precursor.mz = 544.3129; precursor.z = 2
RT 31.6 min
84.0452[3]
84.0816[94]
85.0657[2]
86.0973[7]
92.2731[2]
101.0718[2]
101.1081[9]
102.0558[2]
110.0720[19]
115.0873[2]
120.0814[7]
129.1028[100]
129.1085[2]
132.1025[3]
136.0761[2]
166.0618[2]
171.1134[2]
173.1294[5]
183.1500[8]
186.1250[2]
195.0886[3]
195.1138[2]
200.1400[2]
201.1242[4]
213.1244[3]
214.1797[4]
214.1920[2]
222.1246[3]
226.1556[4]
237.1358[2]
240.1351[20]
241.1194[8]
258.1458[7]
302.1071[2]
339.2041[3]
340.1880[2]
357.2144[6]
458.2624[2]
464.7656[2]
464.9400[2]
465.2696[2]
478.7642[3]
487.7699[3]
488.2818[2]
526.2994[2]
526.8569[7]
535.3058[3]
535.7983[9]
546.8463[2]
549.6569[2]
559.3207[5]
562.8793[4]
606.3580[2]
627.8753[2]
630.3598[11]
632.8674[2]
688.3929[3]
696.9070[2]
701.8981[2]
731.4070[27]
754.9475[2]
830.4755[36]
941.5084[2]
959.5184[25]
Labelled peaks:
84.0452,immonium E-H2O
84.0816,immonium K-NH3
86.0973,immonium L/I
101.1081,a1
102.0558,immonium E
132.1025,y1
240.1351,b2-H2O
241.1194,b2-NH3
258.1458,b2
339.2041,b3-H2O
340.1880,b3-NH3
357.2144,b3
458.2624,b4
478.7642,b9^2
488.2818,y4
535.3058,p-H2O^2
535.7983,p-NH3^2
559.3207,y5
630.3598,y6
731.4070,y7
830.4755,y8
941.5084,y9-H2O
959.5184,y9
Leading candidate: KEVTAAREAL [99%]
PTMs: none
Molecular formula: C46H82N14O16
Calculated mass: 1086.6033 Da
Intensity explained: 56%
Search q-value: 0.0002
Protein: Pre-mRNA-processing factor 19 (PRPF19, Q9UMS4)
Species: Homo sapiens
Neutral mass: 1086.611 Da

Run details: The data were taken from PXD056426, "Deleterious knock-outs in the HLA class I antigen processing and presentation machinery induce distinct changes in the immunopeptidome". Source species: Homo sapiens. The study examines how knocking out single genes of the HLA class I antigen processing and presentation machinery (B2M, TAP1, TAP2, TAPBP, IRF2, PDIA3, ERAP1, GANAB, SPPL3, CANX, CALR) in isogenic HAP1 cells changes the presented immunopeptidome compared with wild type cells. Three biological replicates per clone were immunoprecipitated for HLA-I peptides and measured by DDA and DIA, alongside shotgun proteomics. Sample preparation did not include digestion with a protease. Spectra were acquired by HCD fragmentation; the instrument was Q Exactive HF.